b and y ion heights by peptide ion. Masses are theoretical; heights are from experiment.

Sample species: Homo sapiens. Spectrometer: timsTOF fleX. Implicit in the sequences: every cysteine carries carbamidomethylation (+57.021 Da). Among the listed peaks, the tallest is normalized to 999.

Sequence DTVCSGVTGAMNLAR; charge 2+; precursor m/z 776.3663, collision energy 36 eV
pk 620.234 302 = b6
pk 719.303 339 = b7
pk 833.430 231 = y8
pk 877.372 261 = b9
pk 932.498 160 = y9
pk 948.409 119 = b10
pk 989.520 999 = y10
pk 1076.552 597 = y11
pk 1079.450 104 = b11
pk 1236.582 280 = y12

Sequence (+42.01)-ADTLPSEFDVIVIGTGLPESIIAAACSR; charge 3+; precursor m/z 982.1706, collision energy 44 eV
pk 748.377 341 = y7
pk 948.493 999 = y9
pk 1018.436 256 = b9
pk 1077.536 188 = y10
pk 1117.505 196 = b10
pk 1174.589 341 = y11

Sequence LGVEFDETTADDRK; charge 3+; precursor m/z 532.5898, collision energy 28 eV
pk 725.328 695 = b13^2
pk 790.362 500 = b7
pk 806.400 999 = y7
pk 935.443 912 = y8
pk 1050.470 608 = y9
pk 1197.538 564 = y10

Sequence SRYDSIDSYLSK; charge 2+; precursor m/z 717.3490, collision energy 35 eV
pk 712.351 344 = y6
pk 837.374 344 = b7
pk 912.467 379 = y8
pk 1087.469 999 = b9
pk 1200.553 930 = b10

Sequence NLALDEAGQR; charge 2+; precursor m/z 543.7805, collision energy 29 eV
pk 675.306 999 = y6
pk 784.384 648 = b8
pk 788.390 193 = y7
pk 859.427 210 = y8
pk 972.511 421 = y9

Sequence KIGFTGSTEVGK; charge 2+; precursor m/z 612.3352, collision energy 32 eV
pk 921.468 999 = b9
pk 925.463 553 = y9
pk 982.484 680 = y10
pk 1020.536 446 = b10
pk 1077.557 489 = b11
pk 1095.568 425 = y11

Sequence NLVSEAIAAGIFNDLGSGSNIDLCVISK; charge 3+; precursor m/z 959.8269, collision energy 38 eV
pk 727.398 197 = b7
pk 846.417 140 = y16^2
pk 869.473 185 = b9
pk 919.951 395 = y17^2
pk 926.494 484 = b10
pk 947.523 134 = y8
pk 976.493 299 = y18^2
pk 1005.004 999 = y19^2
pk 1039.578 388 = b11
pk 1040.523 165 = y20^2
pk 1061.566 216 = y9
pk 1076.041 89 = y21^2
pk 1132.583 223 = y22^2
pk 1148.598 178 = y10
pk 1186.647 172 = b12
pk 1205.620 76 = y11
pk 1276.139 299 = y25^2

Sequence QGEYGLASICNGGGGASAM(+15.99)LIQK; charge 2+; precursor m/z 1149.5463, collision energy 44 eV
pk 877.481 999 = y8
pk 934.503 599 = y9
pk 1048.546 183 = y11
pk 1105.567 866 = y12
pk 1193.526 333 = b11

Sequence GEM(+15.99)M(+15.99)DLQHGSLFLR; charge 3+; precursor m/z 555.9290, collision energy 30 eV
pk 616.258 999 = b11^2
pk 709.253 682 = b6
pk 829.468 888 = y7
pk 957.526 999 = y8
pk 1185.637 507 = y10

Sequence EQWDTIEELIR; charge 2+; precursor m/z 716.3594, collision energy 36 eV
pk 873.504 207 = y7
pk 902.389 235 = b7
pk 988.531 999 = y8
pk 1031.432 56 = b8
pk 1144.516 92 = b9
pk 1174.610 207 = y9

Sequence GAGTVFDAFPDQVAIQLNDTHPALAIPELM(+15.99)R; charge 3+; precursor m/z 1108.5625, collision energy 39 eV
pk 866.404 861 = b9
pk 917.978 689 = y16^2
pk 1099.529 999 = b21^2
pk 1275.635 861 = b25^2